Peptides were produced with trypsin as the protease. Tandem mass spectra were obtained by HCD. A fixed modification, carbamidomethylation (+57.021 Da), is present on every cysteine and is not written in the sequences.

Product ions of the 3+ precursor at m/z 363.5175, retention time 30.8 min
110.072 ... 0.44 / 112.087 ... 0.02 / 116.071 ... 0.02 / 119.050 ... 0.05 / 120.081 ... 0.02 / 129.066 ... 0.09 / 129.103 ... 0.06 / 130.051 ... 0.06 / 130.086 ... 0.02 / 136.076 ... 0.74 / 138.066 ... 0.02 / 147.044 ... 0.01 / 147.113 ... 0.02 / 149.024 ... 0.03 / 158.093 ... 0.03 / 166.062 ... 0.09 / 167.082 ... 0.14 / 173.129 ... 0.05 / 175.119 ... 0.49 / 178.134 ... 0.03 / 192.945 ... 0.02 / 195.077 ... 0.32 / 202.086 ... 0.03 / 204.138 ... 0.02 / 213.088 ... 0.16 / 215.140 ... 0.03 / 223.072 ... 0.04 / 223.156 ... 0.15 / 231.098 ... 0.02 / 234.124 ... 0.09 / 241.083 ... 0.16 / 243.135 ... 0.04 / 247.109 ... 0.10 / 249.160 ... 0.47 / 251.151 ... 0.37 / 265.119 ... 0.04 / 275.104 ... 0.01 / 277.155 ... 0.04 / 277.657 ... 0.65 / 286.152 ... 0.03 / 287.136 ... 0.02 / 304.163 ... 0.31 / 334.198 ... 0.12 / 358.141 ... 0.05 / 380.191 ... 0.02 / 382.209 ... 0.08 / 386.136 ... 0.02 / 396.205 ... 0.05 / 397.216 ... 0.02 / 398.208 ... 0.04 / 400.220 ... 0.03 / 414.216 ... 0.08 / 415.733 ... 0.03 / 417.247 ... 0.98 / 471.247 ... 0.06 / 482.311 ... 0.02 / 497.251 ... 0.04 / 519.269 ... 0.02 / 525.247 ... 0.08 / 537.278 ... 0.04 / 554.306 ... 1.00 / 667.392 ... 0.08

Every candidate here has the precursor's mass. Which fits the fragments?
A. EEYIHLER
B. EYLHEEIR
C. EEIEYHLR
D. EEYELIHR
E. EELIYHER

A, that is, EEYIHLER. The counts of b and y ions that match are 8 for A, 2 for B, 2 for C, 4 for D and 3 for E.

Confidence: 99%
Explained peaks:
175.119,y1
304.163,y2
417.247,y3
554.306,y4
277.657,y4 2+
667.392,y5
334.198,y5 2+
415.733,y6 2+
158.093,y1-NH3
286.152,y2-H2O
287.136,y2-NH3
400.220,y3-NH3
537.278,y4-NH3
471.247,y7-H2O 2+
241.083,b2-H2O
231.098,a2
215.140,internal LE-CO
223.156,internal IH-CO
243.135,internal LE
249.160,internal YI-CO
251.151,internal IH
277.155,internal YI
380.191,internal HLE
414.216,internal YIH
110.072,imm(H)
112.087,imm(R-NH3)
136.076,imm(Y)